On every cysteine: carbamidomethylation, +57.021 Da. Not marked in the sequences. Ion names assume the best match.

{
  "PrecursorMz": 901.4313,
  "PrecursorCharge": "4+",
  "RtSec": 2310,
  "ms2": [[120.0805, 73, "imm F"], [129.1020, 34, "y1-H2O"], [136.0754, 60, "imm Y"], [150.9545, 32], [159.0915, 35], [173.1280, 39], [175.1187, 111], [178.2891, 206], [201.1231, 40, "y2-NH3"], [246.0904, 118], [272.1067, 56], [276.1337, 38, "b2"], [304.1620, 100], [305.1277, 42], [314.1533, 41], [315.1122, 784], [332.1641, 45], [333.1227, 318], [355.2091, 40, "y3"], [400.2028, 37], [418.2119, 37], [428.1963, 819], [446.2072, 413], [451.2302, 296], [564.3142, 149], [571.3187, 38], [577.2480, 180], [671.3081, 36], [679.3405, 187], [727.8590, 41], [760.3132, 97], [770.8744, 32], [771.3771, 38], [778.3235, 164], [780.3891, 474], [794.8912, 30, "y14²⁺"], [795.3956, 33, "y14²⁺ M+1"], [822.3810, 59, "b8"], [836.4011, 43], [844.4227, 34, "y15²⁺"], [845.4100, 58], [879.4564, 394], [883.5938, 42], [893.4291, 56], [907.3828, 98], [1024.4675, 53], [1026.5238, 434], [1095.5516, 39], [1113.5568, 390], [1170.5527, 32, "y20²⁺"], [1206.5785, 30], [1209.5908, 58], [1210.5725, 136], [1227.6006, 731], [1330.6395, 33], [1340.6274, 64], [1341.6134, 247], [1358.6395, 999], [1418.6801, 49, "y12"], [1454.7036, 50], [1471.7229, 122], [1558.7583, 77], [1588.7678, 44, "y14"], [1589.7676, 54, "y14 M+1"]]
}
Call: FQSSAVMALQEACESYLVGLFEDTNLCAIHAK
Probability correct: 0.60

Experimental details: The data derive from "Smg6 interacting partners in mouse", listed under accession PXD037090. The origin of the sample is Mus musculus. Sample conditions: material: chromatoid body from testis; genotype: control (Smg6 floxed, Ngn3-Cre negative); extract: DDX4 immunoprecipitation (chromatoid body isolation). enzyme=trypsin. Note that the data were acquired on LTQ Orbitrap Elite with HCD fragmentation.